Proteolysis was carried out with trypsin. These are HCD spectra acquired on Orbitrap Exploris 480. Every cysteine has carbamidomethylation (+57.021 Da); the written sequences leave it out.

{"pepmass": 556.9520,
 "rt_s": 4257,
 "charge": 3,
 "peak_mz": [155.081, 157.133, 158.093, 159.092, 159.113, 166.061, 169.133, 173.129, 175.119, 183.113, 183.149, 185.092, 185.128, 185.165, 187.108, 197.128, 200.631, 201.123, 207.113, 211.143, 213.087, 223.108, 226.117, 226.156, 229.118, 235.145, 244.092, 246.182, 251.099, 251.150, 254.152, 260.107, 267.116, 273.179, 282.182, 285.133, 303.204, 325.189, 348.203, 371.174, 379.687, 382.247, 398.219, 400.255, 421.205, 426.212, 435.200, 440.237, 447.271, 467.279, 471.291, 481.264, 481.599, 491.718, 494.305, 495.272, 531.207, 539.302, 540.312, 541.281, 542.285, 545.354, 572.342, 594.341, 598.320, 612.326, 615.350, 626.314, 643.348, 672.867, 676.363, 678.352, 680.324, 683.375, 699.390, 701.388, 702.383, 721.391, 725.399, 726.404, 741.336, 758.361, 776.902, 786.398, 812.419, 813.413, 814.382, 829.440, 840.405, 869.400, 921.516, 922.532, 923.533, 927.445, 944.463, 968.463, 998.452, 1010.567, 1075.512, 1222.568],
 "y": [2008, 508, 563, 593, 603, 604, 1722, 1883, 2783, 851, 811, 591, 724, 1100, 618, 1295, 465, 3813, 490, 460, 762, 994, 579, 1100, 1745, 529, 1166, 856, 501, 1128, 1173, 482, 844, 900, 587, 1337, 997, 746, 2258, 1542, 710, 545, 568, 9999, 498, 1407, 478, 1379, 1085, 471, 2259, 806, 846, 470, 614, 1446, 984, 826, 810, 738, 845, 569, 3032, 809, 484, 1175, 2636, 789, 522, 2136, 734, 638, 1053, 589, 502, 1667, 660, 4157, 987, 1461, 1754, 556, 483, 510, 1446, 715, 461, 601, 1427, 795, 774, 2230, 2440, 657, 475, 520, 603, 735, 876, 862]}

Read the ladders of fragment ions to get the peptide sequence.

A precursor at m/z 556.9520 with charge 3+ means a neutral mass of 1667.834 Da.

y ladder as read from the C-terminus, with water plus a proton (19.018) as the base:
y2 246.182: +227.164 = a gap consistent with K + V
y3 303.204: +57.022 = G
y4 400.255: +97.051 = P
y5 471.291: +71.036 = A
y6 572.342: +101.051 = T
y7 701.388: +129.046 = E
y8 829.440: +128.052 = Q
y9 944.463: +115.023 = a mass that would fit D
y10 1075.512: +131.049 = M
y11 1222.568: +147.056 = F
Difference between MH+ and the last y ion: 446.27 = a stretch that the mass alone does not identify

Reading the b ions from the N-terminus, with a proton (1.007) as the start:
b2 197.128: +196.121 = a gap consistent with P + V
b4 447.271: +250.143 = a gap consistent with H + L/I
b5 594.341: +147.070 = F
b7 840.405: +246.064 = a gap consistent with D + M
b8 968.463: +128.058 = Q

These singly charged ions give only part of the sequence: [196.121 Da][250.143 Da]FM[115.023 Da]QETAPG[227.164 Da].

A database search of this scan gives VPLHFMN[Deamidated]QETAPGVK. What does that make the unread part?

VP accounts for the 196.121 gap (calc. 196.121).
LH accounts for the 250.143 gap (calc. 250.143).
N[Deamidated] accounts for the 115.023 gap (calc. 115.027).
VK accounts for the 227.164 gap (calc. 227.163).
The peptide's calculated mass is 1667.834 Da.

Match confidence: almost certain
Peaks accounted for: 400.255: y4, 572.342: y6, 471.291: y5, 348.203: PLH internal, 741.336: PLHFMN[Deamidated] internal, 169.133: a2, 701.388: y7, 495.272: PLHF internal, 812.419: y8-NH3, 840.405: b7, 197.128: b2, 447.271: b4, 680.324: y12 2+, 303.204: y3, 1075.512: y10, 1222.568: y11, 246.182: y2, 594.341: b5, 626.314: PLHFM internal, 325.189: APGV internal, 927.445: y9-NH3, 829.440: y8, 683.375: y7-H2O, 226.117: APG internal, 398.219: LHF internal, 382.247: y4-H2O, 968.463: b8, 944.463: y9, 200.631: y4 2+